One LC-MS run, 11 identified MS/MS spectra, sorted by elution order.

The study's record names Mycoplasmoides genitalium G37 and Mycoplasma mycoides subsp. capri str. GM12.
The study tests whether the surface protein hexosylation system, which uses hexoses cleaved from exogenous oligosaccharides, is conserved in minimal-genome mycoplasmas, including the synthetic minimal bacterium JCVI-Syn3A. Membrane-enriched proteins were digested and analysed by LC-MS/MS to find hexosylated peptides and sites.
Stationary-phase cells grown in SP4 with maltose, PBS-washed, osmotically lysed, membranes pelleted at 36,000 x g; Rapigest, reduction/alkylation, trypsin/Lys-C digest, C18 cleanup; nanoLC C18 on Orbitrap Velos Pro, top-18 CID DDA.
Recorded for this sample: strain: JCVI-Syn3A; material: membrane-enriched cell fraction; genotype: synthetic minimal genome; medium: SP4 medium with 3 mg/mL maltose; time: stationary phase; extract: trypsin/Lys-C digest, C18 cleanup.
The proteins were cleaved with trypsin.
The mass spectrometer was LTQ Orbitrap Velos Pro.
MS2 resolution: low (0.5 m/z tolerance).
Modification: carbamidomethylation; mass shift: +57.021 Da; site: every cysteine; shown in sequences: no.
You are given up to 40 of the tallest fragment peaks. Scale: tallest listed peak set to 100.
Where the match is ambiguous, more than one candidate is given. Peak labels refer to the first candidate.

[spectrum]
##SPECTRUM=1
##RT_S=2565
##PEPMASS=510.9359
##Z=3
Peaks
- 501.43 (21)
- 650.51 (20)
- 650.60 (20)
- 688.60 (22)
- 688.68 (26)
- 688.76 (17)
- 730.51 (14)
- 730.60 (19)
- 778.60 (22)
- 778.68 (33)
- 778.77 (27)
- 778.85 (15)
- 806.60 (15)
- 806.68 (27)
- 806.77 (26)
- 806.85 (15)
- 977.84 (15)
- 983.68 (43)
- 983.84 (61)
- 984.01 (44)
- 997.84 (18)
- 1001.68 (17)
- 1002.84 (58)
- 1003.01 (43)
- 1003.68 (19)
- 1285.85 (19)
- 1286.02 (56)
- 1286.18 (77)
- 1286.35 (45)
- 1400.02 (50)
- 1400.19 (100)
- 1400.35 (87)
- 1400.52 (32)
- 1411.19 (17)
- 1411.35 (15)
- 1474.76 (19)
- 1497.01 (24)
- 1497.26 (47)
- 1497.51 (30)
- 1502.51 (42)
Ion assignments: y12+ (1400.19), y11+ (1286.18), y6+ (688.68), b6+ (730.60)
Candidates:
#1 MNNEQLITNTKPK | 90%
Neutral mass: 1529.786 Da

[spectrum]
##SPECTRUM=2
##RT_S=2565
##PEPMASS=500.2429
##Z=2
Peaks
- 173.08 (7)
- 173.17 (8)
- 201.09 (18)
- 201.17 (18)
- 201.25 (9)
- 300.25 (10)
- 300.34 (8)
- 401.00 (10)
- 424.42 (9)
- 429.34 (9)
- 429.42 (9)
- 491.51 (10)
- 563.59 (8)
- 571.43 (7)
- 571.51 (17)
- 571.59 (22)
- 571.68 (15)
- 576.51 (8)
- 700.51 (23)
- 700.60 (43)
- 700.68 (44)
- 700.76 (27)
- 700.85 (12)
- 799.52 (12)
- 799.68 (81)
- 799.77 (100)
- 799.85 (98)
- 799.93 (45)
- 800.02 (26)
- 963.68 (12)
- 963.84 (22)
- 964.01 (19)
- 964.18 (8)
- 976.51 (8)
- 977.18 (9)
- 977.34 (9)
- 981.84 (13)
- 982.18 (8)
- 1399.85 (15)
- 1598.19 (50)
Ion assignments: y6+ (799.77), y5+ (700.68), y4+ (571.59), b2+ (201.09), precursor-H2O++ (491.51), b3+ (300.25), y3+ (424.42), b4+ (429.42), a2+ (173.17), b5+ (576.51)
Candidates:
#1 AEVEFYNK | 90%
Neutral mass: 998.471 Da

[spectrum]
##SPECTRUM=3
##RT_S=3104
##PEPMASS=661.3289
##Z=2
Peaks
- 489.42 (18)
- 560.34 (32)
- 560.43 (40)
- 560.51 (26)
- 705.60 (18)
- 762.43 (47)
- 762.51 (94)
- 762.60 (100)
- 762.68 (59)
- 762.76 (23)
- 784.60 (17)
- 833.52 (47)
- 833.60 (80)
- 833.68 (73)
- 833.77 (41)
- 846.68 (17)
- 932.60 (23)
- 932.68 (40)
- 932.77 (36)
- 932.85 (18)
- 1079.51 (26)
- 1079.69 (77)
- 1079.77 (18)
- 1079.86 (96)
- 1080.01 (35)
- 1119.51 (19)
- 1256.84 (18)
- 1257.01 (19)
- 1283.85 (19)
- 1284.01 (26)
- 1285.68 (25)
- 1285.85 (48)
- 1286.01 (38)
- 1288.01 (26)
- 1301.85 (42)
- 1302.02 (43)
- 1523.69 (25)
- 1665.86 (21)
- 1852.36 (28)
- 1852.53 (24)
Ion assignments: y7+ (762.60), y10+ (1079.86), y8+ (833.60), y9+ (932.68), b5+ (560.43), y6+ (705.60), b4+ (489.42), b8-H2O+ (784.60)
Candidates:
#1 LEM[Oxidation]VAGNAEIMK | 90%
Neutral mass: 1320.643 Da

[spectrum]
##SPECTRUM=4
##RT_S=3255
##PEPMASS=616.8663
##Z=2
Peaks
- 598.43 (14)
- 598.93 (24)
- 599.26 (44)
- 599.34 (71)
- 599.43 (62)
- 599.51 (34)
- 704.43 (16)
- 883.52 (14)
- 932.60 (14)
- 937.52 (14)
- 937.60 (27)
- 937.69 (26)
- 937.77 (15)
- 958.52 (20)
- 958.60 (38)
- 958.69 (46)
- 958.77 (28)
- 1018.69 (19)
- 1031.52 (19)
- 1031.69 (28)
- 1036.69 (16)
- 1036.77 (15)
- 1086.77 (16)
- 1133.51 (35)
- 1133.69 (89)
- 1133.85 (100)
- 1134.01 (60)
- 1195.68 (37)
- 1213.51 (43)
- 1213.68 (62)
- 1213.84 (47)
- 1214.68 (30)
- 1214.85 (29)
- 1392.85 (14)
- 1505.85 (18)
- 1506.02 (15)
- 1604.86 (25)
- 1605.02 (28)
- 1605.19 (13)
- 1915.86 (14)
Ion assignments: y10+ (1133.85), b9+ (958.69), y8+ (937.60), y9-H2O+ (1018.69), y9+ (1036.69), b10+ (1086.77)
Candidates:
#1 VPVGTILYDKK | 90%
Neutral mass: 1231.718 Da

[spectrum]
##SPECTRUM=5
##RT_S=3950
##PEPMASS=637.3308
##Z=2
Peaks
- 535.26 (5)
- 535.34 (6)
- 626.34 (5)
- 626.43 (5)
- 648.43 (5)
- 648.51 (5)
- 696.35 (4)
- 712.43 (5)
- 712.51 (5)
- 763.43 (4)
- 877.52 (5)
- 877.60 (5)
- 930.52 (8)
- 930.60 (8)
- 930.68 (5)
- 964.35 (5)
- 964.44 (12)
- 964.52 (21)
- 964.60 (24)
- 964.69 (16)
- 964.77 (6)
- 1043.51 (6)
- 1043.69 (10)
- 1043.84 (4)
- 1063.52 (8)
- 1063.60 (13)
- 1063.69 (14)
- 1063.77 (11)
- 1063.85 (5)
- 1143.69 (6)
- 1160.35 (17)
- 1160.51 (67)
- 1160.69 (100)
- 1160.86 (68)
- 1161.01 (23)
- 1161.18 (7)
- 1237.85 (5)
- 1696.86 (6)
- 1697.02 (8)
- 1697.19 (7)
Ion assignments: y10+ (1160.69), y8+ (964.60), y9+ (1063.69), y4+ (535.34), y10-NH3+ (1143.69), y7+ (877.60), y5+ (648.43), b6+ (626.34), y6+ (763.43)
Candidates:
#1 IPVSNDLSSWR | 99%
Neutral mass: 1272.647 Da

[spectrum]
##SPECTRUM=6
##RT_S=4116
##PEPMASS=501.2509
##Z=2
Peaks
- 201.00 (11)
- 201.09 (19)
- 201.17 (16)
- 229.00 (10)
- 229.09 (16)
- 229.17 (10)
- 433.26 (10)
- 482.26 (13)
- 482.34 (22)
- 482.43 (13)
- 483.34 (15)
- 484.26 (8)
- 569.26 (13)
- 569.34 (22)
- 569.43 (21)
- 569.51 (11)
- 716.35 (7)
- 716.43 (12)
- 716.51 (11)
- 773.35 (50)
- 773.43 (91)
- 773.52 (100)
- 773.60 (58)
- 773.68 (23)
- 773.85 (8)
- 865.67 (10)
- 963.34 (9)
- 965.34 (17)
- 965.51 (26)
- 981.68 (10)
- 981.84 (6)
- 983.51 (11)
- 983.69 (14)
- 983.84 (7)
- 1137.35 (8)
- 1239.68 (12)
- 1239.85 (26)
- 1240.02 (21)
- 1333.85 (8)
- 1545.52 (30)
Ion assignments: y7+ (773.52), y5+ (569.34), y4+ (482.34), a2+ (201.09), b2+ (229.09), y6+ (716.43), b4+ (433.26)
Candidates:
#1 DLGFSFSTK | 90%
Neutral mass: 1000.487 Da

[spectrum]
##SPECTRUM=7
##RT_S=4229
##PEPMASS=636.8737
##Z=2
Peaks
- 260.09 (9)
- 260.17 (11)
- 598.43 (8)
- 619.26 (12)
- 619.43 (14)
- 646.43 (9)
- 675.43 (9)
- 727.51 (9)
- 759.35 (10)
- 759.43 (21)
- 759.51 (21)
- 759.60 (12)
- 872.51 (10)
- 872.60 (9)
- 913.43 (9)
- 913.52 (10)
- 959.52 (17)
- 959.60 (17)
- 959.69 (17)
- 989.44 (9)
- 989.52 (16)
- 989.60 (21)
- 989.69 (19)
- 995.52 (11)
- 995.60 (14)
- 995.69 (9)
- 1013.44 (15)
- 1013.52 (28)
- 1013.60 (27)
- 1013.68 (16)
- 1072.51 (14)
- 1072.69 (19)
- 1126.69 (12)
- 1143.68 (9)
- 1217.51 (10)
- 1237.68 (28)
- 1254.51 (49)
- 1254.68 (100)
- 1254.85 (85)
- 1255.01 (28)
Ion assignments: b9+ (1013.52), y6+ (759.51), y9+ (1072.69), y8+ (959.69), b9-H2O+ (995.60), b10+ (1126.69), y2+ (260.17), y7+ (872.51), y5+ (646.43), y10+ (1143.68), a7+ (727.51)
Candidates:
#1 EALSLLKEEIK | 90%
Neutral mass: 1271.733 Da

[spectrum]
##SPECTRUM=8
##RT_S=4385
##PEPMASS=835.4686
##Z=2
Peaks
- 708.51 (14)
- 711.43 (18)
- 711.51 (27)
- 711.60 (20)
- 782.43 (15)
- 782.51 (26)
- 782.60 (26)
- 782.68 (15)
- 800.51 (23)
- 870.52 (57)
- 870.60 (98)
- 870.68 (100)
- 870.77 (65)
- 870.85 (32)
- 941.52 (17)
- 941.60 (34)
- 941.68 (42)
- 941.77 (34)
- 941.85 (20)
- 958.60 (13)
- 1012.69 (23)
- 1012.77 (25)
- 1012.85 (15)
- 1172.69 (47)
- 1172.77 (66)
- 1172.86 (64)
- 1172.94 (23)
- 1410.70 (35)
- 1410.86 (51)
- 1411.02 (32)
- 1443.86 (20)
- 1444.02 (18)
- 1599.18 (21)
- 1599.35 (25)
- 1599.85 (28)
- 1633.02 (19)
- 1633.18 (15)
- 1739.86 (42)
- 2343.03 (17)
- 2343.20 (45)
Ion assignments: y8+ (870.68), y11+ (1172.77), y9+ (941.68), b7-H2O+ (711.51), b8-H2O+ (782.60), y10+ (1012.77), b8+ (800.51), y14+ (1443.86)
Candidates:
#1 LIASICAAPQVIGQTK | 90%
Neutral mass: 1668.923 Da

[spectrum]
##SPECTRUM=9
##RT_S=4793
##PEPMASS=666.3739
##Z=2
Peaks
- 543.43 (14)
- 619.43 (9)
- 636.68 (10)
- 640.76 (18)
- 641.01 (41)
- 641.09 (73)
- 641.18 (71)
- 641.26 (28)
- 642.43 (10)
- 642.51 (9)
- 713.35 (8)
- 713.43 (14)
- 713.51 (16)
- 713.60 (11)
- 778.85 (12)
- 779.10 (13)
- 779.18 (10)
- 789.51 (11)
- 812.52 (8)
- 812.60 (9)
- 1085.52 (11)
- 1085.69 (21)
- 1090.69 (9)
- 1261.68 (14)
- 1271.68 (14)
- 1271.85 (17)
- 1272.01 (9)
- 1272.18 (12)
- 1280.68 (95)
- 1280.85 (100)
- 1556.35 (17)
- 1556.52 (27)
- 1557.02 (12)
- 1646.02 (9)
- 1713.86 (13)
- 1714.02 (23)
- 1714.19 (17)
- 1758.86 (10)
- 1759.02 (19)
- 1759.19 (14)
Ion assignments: y10+ (1085.69), y7+ (713.51), y5+ (543.43), b7+ (789.51), b5+ (619.43), y8+ (812.60), y6+ (642.51)
Candidates:
#1 FVCLVAVEPGIK | 90%
Neutral mass: 1330.733 Da

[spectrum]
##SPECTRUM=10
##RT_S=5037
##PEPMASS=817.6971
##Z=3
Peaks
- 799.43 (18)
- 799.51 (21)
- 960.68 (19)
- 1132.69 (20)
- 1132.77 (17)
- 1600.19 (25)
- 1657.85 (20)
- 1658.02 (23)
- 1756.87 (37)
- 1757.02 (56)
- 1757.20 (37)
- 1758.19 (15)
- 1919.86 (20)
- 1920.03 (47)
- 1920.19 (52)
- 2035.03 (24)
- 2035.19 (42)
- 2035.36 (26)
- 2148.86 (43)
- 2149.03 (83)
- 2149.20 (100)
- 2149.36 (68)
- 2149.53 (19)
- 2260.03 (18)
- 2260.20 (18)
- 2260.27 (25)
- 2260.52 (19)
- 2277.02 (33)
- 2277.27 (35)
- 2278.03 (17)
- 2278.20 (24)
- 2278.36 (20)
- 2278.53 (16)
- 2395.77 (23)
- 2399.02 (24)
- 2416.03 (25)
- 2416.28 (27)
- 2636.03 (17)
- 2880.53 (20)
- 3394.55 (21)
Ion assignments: y18+ (2149.20), y15+ (1757.02), y16+ (1920.19), y17+ (2035.19), y19+ (2277.27), y19-NH3+ (2260.27), b14+ or y14+ (1657.85), y16++ (960.68)
Candidates:
#1 SSQNDYVCEGEIQFDAAFDKK | 90%
Neutral mass: 2450.069 Da

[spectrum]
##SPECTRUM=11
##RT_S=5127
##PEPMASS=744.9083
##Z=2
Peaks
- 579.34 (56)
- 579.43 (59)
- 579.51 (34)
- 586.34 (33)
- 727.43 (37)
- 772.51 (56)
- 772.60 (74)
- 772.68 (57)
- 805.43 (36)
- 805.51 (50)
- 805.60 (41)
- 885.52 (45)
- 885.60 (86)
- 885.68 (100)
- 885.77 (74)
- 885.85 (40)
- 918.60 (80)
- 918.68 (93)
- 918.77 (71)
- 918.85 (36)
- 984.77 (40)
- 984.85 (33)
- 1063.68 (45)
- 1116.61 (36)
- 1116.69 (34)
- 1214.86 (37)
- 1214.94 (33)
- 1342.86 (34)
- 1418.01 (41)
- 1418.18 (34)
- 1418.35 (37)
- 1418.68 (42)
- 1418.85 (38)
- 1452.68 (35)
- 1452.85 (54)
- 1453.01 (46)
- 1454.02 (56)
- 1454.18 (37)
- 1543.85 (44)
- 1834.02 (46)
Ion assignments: y8+ (885.68), y7+ (772.60), y9+ (984.77), y11+ (1214.86), b10+ (1116.61), b12+ (1342.86), b5-H2O+ (586.34)
Candidates:
#1 NCETVLSQAILLK | 90%
Neutral mass: 1487.802 Da